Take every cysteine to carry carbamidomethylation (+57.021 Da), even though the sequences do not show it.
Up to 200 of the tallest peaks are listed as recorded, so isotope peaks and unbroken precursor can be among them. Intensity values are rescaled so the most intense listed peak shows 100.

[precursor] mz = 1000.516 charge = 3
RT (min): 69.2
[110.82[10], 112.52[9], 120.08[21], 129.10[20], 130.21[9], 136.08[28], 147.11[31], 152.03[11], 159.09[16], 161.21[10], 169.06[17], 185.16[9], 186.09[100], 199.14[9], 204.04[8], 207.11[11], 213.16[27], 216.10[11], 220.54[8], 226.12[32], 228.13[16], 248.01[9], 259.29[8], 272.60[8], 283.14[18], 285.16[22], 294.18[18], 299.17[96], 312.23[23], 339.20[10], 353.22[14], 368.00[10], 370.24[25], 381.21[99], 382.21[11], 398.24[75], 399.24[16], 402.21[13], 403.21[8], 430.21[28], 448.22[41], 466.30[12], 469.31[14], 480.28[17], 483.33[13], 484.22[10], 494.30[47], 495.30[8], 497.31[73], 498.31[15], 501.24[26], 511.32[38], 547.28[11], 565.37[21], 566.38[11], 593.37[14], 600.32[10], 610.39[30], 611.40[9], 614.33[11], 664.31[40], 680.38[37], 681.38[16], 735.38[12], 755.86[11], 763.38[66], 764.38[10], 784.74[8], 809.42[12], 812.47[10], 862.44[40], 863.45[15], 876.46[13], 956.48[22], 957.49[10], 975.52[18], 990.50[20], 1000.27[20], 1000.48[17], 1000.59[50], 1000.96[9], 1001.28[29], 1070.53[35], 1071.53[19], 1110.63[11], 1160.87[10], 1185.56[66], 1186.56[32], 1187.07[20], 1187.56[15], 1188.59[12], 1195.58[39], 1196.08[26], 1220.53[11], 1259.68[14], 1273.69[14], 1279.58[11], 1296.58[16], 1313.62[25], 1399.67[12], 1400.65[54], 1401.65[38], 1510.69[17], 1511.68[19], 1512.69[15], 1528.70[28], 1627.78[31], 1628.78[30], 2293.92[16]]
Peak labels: F immonium at 120.08 | y1-H2O at 129.10 | Y immonium at 136.08 | y1 at 147.11 | W immonium at 159.09 | b2-NH3 at 169.06 | int LV-CO at 185.16 | b2 at 186.09 | int VV at 199.14 | int LV at 213.16 | int QS at 216.10 | int PQ at 226.12 | int VQ at 228.13 | int PQG at 283.14 | y2 at 294.18 | b3 at 299.17 | int LVV at 312.23 | int IPQ at 339.20 | a4 at 370.24 | y3 at 381.21 | y3 isotope at 382.21 | b4 at 398.24 | b4 isotope at 399.24 | int PQGF at 430.21 | a5 at 469.31 | b5-NH3 at 480.28 | y4 at 494.30 | y4 isotope at 495.30 | b5 at 497.31 | b5 isotope at 498.31 | int PQGFA at 501.24 | b6-NH3 at 593.37 | b6 at 610.39 | int PQGFAY at 664.31 | y5 at 680.38 | y5 isotope at 681.38 | y12-H2O++ at 755.86 | y6 at 809.42 | y7 at 956.48 | y7 isotope at 957.49 | y8 at 1070.53 | y8 isotope at 1071.53 | b11 at 1110.63 | y9 at 1185.56 | y9 isotope at 1186.56 | y9 2nd isotope at 1187.56 | y20++ at 1195.58 | y20++ isotope at 1196.08 | b12 at 1273.69 | y10-NH3 at 1296.58 | y10 at 1313.62 | y11 at 1400.65 | y11 isotope at 1401.65 | y12-H2O at 1510.69 | y12-NH3 at 1511.68 | y12-NH3 isotope at 1512.69 | y12 at 1528.70 | y13 at 1627.78 | y13 isotope at 1628.78
Candidate sequences:
* GQLVVIPQGFAYVVQSQN(+0.98)NFEWISFK 95%
Mods: deamidation on N18; Chemical formula: C142H207N33O39; Monoisotopic mass: 2998.5229 Da; Backbone bonds with an ion: 20 of 25; Precursor neutral mass: 2998.526 Da; Residues whose order the peaks leave open: G1-Q2, P7-A11

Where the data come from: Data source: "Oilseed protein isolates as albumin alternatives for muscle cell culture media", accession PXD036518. Sample conditions: organism: Brassica napus; material: rapeseed protein isolate; extract: alkaline extraction, acid precipitation, soluble at pH 7.2, ultrafiltration 3 kDa. The peptides result from digestion with trypsin. Instrument: Orbitrap Exploris 480, HCD.